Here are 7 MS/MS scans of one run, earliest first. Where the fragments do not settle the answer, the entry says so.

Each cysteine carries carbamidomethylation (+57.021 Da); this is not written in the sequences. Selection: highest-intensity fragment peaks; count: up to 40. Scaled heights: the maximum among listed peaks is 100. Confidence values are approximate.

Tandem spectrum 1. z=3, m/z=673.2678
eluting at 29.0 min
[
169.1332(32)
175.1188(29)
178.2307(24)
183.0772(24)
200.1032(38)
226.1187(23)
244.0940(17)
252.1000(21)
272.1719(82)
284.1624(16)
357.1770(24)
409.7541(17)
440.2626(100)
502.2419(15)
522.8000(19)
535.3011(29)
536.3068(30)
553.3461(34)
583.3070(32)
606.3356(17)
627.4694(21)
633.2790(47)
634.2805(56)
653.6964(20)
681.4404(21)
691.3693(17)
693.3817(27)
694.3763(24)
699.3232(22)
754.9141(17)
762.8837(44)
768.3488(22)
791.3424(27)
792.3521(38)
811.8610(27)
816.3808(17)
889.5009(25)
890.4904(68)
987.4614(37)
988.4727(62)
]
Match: AQS(ph)GTDS(ph)S(ph)PEHKIPAPR
Match confidence: about even
Alternatives: AQSGT(ph)DS(ph)S(ph)PEHKIPAPR (less likely); AQS(ph)GT(ph)DSS(ph)PEHKIPAPR (less likely); AQS(ph)GT(ph)DS(ph)SPEHKIPAPR (less likely)
Localization is not certain.
Fragment annotation (first sequence): y1 (175.1188); y2 (272.1719); y4 (440.2626); y5 (553.3461); y6 (681.4404); y7++ (409.7541); y9++ (522.8000); b2 (200.1032); b2-NH3 (183.0772)

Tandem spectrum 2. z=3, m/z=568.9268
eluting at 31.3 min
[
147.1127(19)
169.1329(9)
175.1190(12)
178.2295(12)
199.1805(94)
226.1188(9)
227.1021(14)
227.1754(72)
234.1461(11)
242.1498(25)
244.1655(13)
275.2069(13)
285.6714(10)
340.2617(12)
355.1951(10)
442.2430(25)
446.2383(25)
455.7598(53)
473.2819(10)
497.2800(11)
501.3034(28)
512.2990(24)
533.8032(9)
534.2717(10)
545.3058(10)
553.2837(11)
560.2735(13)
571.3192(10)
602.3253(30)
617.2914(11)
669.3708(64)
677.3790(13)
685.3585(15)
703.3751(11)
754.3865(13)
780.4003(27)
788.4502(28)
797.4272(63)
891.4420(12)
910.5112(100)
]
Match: AQS(ph)PSYVTSTGVSPSR via the M+1 peak
Match confidence: about even
Alternatives: AQSPSY(ph)VTSTGVSPSR via the M+1 peak (less likely); AQSPS(ph)YVTSTGVSPSR via the M+1 peak (less likely)
Localization is not certain.
Fragment annotation (first sequence): y1 (175.1190); y4 (446.2383); y5 (545.3058); y6 (602.3253); y7 (703.3751); y7-H2O (685.3585)

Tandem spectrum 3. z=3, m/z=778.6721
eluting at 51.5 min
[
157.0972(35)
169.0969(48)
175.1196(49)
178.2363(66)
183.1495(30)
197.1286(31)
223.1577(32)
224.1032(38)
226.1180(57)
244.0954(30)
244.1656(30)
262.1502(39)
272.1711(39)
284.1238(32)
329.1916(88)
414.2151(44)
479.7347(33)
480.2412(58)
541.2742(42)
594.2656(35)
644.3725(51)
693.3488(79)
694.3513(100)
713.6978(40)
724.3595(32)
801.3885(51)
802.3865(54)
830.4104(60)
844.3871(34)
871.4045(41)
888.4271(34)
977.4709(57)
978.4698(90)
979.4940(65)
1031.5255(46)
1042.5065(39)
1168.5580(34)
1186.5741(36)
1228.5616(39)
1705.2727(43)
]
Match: AN(deam)GLPSGPET(ph)ASEPGSPYPDGPR
Match confidence: highly likely
Alternatives: -
Monoisotopic mass: 2332.9849 Da; Share of listed intensity explained: 29%
Fragment annotation: y1 (175.1196); y2 (272.1711); y3 (329.1916); y5 (541.2742); y7 (801.3885); y8 (888.4271); y10 (1042.5065); b3 (244.0954); y8-NH3 (871.4045); b11-H3PO4 (978.4698); GPE internal (284.1238)

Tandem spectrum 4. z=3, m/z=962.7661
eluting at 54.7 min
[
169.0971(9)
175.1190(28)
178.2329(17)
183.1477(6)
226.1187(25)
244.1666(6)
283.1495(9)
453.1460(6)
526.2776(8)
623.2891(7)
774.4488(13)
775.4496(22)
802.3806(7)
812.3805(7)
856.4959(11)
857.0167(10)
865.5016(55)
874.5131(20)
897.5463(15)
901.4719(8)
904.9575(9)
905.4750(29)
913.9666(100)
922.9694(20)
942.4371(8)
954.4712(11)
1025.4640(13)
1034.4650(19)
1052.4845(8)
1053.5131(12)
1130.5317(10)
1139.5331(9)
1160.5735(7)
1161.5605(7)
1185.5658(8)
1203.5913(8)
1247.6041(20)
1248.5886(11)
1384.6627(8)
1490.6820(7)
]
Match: APQS(ph)GAPLPSSGNEQHSSASIFEHVDR via the M+1 peak
Match confidence: less likely
Alternatives: APQSGAPLPS(ph)SGNEQHSSASIFEHVDR via the M+1 peak (less likely); APQSGAPLPSS(ph)GNEQHSSASIFEHVDR via the M+1 peak (less likely); APQS(ph)GAPLPSSGN(deam)EQHSSASIFEHVDR (less likely)
Fragment annotation (first sequence): y1 (175.1190); y4 (526.2776); y6 (802.3806); y10 (1160.5735); y11 (1247.6041); y12 (1384.6627); b2 (169.0971); y14-H2O++ (812.3805)

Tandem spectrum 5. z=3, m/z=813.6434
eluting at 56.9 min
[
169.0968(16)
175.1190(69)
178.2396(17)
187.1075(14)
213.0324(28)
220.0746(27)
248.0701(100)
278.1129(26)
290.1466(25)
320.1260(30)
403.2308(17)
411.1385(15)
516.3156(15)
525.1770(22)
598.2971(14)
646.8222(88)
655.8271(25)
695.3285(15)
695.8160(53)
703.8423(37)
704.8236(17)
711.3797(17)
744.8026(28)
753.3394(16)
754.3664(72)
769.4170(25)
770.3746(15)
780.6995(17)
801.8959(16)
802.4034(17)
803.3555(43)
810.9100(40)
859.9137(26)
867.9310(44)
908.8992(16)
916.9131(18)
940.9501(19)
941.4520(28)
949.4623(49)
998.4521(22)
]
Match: SCYNLTNPS(ph)DS(ph)GRGS(ph)SLLDR
Match confidence: less likely
Alternatives: SCYNLTNPS(ph)DSGRGS(ph)S(ph)LLDR (less likely); SCYNLT(ph)NPS(ph)DSGRGS(ph)SLLDR (less likely); SCYNLTNPS(ph)DS(ph)GRGSS(ph)LLDR (less likely)
Localization is not certain.
Fragment annotation (first sequence): y1 (175.1190); y2 (290.1466); y3 (403.2308); y4 (516.3156); b2 (248.0701); b3 (411.1385); b4 (525.1770); y13-H3PO4++ (744.8026); a2 (220.0746)

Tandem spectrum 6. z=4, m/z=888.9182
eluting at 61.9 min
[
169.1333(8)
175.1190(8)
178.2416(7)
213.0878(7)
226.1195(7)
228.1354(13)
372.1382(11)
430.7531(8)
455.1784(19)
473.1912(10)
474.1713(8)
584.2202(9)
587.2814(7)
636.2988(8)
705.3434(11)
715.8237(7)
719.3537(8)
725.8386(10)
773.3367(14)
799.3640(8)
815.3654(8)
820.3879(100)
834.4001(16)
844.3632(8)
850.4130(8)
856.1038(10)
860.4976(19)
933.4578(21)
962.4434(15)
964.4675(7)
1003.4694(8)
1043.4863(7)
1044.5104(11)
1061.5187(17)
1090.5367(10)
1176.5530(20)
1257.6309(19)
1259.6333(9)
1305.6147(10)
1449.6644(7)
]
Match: RGTVEGS(ph)VQEVQEEKEAEASAPVVQEESSINR via the M+1 peak
Match confidence: less likely
Alternatives: RGTVEGSVQEVQEEKEAEAS(ph)APVVQEESSINR via the M+1 peak (less likely); RGT(ph)VEGSVQEVQEEKEAEASAPVVQEESSINR via the M+1 peak (less likely)
Localization is not certain.
Fragment annotation (first sequence): y1 (175.1190); y6 (705.3434); y7 (834.4001); y8 (962.4434); y9 (1061.5187); y11 (1257.6309); y9-H2O (1043.4863); y9-NH3 (1044.5104)

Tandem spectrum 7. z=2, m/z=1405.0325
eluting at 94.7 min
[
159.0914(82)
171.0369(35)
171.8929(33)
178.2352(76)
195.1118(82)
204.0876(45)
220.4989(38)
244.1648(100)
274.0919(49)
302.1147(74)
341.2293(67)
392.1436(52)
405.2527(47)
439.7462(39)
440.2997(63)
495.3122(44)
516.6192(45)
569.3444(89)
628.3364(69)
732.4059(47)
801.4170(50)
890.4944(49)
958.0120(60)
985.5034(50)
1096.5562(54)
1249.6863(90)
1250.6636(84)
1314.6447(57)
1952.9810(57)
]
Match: RIAVEYS(ph)DS(ph)EDDSEFDEVDWLE via the M+1 peak
Match confidence: less likely
Alternatives: RIAVEYS(ph)DSEDDS(ph)EFDEVDWLE via the M+1 peak (less likely); RIAVEYSDS(ph)EDDS(ph)EFDEVDWLE via the M+1 peak (less likely)
Localization is not certain.
Fragment annotation (first sequence): b3 (341.2293); b4 (440.2997); b5 (569.3444); b6 (732.4059); b7-H3PO4 (801.4170); EFD internal (392.1436); W immonium (159.0914)

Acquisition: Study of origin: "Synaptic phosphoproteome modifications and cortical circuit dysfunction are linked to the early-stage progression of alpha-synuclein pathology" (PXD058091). The sample is from Mus musculus. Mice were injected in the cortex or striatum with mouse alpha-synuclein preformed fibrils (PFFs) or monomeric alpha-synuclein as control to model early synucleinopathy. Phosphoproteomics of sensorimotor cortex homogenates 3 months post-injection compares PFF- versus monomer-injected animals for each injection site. Sample conditions: strain: C57; material: sensorimotor cortex homogenate; treatment: monomeric alpha-synuclein (control); time: 3 months post-injection; extract: phosphopeptide enrichment (PolyMAC). Protease: trypsin. The spectra come from Orbitrap Fusion Lumos, and fragmentation was by HCD.